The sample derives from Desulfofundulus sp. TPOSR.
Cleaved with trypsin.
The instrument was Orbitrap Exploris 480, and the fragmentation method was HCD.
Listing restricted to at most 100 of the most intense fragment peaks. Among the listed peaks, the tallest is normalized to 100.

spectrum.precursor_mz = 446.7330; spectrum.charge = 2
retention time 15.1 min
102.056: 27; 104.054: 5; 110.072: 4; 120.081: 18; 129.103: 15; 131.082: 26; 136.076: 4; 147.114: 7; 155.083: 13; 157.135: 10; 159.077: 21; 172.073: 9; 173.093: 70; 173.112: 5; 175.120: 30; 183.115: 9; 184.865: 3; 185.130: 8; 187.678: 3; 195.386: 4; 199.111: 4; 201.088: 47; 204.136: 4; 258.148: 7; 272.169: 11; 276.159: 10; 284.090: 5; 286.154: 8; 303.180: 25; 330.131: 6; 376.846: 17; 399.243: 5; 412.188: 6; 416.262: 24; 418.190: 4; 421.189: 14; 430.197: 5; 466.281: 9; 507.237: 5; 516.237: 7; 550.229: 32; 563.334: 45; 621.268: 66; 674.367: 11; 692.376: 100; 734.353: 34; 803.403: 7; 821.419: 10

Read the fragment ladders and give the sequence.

For precursor m/z 446.7330 and charge 2+: neutral mass 891.451 Da.

y series, reading in from the C-terminus, initial value water plus a proton (19.018):
y1 175.120: +156.102 = R
y2 303.180: +128.060 = Q
y3 416.262: +113.082 = L/I
y4 563.334: +147.072 = F
y5 692.376: +129.042 = E
y6 821.419: +129.043 = E
End of the y ladder to MH+: 71.04 = A

b series, read from the N-terminus, starting from a proton (1.007):
b2 201.088: +200.081 = possibly A + E, or C + P (order not shown)
b3 330.131: +129.043 = E

Peptide matched to the spectrum: AEEFIQR, computed mass 891.445 Da. Telling L from I takes more than these masses.

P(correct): 99%
Ion assignments:
175.12	y1
303.18	y2
416.26	y3
563.33	y4
692.38	y5
821.42	y6
201.09	b2
330.13	b3
286.15	y2-17
674.37	y5-18
803.40	y6-18
173.09	a2
102.06	imm. E
120.08	imm. F